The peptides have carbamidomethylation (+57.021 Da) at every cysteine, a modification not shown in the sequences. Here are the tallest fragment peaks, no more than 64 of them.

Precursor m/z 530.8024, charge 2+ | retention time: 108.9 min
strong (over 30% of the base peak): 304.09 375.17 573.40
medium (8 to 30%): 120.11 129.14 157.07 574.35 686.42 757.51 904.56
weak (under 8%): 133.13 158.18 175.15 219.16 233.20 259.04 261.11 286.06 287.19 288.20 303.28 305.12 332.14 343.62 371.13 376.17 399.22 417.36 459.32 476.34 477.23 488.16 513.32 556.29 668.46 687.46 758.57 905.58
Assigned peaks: y1 +R (175.15) | y4 +GMI (476.34) | y5 +P (573.40) | y6 +L (686.42) | y7 +A (757.51) | y8 +F (904.56) | b1 +(carb)-L (157.07) | b2 +F (304.09) | b3 +A (375.17) | y5-NH3 (556.29) | b2-H2O (286.06) | a1 (129.14) | Imm-F (120.11) | b3 M+1 (376.17) | y5 M+1 (574.35) | y6 M+1 (687.46) | y7 M+1 (758.57) | y8 M+1 (905.58)
Leading candidate: (carb)-LFALPGMIR (confidence 0.90)
Modifications: carbamylation on the N-terminus
Molecular formula: C49H81N13O11S
Precursor error: +0.3 ppm
Matched intensity: 85%
Backbone bonds with an ion: 6 of 8
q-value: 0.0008
Protein match: ATP synthase subunit delta (atpH, A9W2R4)
Protein positions: 96-104
Stretches of unproven order: G6-I8

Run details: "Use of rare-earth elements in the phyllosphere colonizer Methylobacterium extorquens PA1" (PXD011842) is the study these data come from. Organism: Methylorubrum extorquens PA1. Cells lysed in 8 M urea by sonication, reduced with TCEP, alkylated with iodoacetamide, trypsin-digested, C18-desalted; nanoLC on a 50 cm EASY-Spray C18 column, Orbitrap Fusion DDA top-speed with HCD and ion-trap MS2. The sample: strain: PA1; material: bacterial cells; setting: in planta (Arabidopsis thaliana phyllosphere). Peptides were produced with trypsin as the protease. Which instrument and fragmentation? Orbitrap Fusion and HCD. MS2 resolution: low (0.5 m/z tolerance).